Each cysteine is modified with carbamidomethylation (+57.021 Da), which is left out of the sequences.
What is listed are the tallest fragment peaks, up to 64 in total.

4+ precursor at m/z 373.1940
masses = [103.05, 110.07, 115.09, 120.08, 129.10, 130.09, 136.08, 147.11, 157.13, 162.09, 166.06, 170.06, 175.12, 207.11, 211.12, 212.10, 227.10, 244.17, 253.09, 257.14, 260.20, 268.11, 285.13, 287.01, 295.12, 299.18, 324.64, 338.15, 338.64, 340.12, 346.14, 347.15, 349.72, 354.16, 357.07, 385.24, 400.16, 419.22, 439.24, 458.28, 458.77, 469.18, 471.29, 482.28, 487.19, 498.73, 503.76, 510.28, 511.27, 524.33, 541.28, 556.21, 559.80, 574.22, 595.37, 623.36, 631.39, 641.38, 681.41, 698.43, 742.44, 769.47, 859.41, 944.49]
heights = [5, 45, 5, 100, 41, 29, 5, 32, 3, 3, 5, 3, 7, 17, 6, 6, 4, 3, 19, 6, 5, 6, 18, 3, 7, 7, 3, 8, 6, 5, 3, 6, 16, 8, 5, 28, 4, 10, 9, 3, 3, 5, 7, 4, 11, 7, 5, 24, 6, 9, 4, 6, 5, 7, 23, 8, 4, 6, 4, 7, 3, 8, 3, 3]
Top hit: SFHDSFAARPNLK
ID confidence: 0.99
Runners-up: none close
Modifications: none; Molecular formula: C67H100N20O19; Monoisotopic mass: 1488.7474 Da; Precursor error: -0.3 ppm; Share of listed intensity explained: 68%; Cleavages seen: 9 of 12; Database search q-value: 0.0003; Observed mass: 1488.747 Da; Order not fixed by the main ion series: S1-F2, A8-R9, P10-N11
Peak annotations: 110.07: Imm-H, 120.08: Imm-F, 129.10: y1-H2O, 130.09: y1-NH3, 147.11: y1, 207.11: a2, 253.09: int(HD), 257.14: int(FH-CO), 260.20: y2, 285.13: int(FH), 299.18: int(AAR), 340.12: int(HDS), 349.72: y6²⁺, 354.16: b3-H2O, 385.24: y7²⁺, 419.22: y11³⁺, 439.24: int(ARPN), 458.77: y8²⁺, 469.18: b4-H2O, 471.29: y4, 487.19: b4, 556.21: b5-H2O, 559.80: y10²⁺, 574.22: b5, 681.41: y6-NH3, 698.43: y6, 769.47: y7

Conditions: This one is from Trichuris suis. Proteins were cut into peptides with trypsin. The instrument used was Q Exactive.